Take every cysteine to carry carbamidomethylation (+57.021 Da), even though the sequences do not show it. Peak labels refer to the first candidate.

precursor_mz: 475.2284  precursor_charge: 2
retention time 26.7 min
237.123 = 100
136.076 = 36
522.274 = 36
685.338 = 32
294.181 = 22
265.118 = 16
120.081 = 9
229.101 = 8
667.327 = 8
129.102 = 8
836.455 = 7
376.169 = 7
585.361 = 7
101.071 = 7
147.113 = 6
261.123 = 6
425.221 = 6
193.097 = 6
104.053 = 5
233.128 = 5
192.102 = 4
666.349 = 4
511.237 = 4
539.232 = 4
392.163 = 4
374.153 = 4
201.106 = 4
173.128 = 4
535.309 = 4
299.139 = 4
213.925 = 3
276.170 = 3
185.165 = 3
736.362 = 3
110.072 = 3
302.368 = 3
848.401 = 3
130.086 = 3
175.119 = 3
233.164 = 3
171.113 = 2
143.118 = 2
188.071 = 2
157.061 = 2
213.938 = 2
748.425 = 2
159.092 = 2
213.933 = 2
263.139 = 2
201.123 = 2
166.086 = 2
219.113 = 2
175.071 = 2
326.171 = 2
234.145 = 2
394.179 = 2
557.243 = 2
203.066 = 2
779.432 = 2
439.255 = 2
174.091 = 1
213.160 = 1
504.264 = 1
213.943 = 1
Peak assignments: y(1) +K = 147.11, y(2) +F = 294.18, y(3) +M = 425.22, y(4) +P = 522.27, y(5) +Y = 685.34, y(6) +Y = 848.40, b(2) +TY = 265.12, y(1)-H2O = 129.10, y(1)-NH3 = 130.09, y(2)-H2O = 276.17, y(4)-H2O = 504.26, a(2) = 237.12, internal PM-CO = 201.11, internal PM = 229.10, internal YP-CO = 233.13, internal YP = 261.12, internal PMF = 376.17, internal YPM = 392.16, internal YPMF = 539.23, imm M = 104.05, imm F = 120.08, imm Y = 136.08
Best candidate: TYYPMFK
Estimated confidence: confident, 99%
PTMs: none
Chemical formula: C47H64N8O11S
Calculated mass: 948.4415 Da
Precursor mass error: +0.8 ppm
Matched intensity: 72%
Backbone bonds with an ion: 6 of 6
Species: Legionella pneumophila
Measured neutral mass: 948.442 Da
Order not shown by the fragments: none

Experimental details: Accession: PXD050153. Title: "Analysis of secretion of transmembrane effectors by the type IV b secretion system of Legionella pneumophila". The sample was taken from Legionella pneumophila. The digesting enzyme was trypsin. The mass spectrometer used was Q Exactive, with HCD as the fragmentation method.